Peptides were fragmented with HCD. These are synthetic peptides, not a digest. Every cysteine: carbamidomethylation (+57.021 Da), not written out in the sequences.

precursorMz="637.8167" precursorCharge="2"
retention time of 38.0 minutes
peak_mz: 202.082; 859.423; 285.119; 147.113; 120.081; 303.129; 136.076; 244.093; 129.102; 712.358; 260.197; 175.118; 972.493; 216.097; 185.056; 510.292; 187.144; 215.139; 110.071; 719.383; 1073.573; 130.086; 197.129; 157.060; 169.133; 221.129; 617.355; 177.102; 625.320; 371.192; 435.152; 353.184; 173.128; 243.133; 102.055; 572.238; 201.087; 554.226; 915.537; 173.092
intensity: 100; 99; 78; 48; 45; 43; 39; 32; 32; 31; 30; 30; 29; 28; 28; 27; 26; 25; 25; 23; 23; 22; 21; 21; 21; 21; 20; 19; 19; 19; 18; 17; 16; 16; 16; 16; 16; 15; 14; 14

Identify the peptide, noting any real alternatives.
SNTIFSDSYIK (very high, 99%)

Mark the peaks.
- 147.113: y1
- 260.197: y2
- 510.292: y4
- 625.320: y5
- 712.358: y6
- 859.423: y7
- 202.082: b2
- 303.129: b3
- 129.102: y1-H2O
- 130.086: y1-NH3
- 185.056: b2-NH3
- 285.119: b3-H2O
- 187.144: internal TI-CO
- 197.129: internal TI-H2O
- 215.139: internal TI
- 216.097: internal NT
- 120.081: imm(F)
- 136.076: imm(Y)

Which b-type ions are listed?
b2 and b3.